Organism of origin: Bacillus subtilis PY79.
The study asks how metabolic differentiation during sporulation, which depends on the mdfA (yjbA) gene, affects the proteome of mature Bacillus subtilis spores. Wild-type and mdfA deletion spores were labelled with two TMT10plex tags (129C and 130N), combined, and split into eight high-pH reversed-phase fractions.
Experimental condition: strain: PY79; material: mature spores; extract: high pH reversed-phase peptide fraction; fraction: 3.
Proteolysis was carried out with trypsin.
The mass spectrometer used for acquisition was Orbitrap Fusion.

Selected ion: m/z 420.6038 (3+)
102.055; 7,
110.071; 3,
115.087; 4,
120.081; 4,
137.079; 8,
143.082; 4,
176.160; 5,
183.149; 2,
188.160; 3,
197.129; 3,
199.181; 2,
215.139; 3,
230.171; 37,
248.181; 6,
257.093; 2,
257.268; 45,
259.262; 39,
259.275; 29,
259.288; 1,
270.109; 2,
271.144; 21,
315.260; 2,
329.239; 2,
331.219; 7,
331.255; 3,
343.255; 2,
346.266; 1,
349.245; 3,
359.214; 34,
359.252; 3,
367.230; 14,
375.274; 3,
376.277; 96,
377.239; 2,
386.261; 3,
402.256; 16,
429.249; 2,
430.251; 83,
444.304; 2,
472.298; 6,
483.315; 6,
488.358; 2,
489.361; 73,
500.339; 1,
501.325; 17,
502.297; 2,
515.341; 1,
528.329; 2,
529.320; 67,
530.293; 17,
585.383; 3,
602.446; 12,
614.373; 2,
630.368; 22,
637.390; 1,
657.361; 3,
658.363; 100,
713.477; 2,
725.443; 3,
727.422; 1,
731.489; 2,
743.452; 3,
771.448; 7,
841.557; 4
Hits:
#1 [TMT6plex]-EAVEILK[TMT6plex] - 99%
Modified residues: a TMT 6/10/11-plex tag on the N-terminus and a TMT 6/10/11-plex tag on K7
Formula: C52[13C]8H104N10[15N]2O16
Explained intensity: 68%
Bonds covered: 6 of 6
Measured neutral mass: 1258.790 Da
Order not shown by the fragments: none
Fragment ions: 658.363 (b4); 376.277 (y1); 430.251 (b2); 489.361 (y2); 529.320 (b3); 230.171 (tag ion); 359.214 (b1); 630.368 (a4); 501.325 (a3); 402.256 (a2); 602.446 (y3); 102.055 (immonium E); 771.448 (b5); 331.219 (a1); 743.452 (a5); 359.252 (y1-NH3); 731.489 (y4); 713.477 (y4-H2O)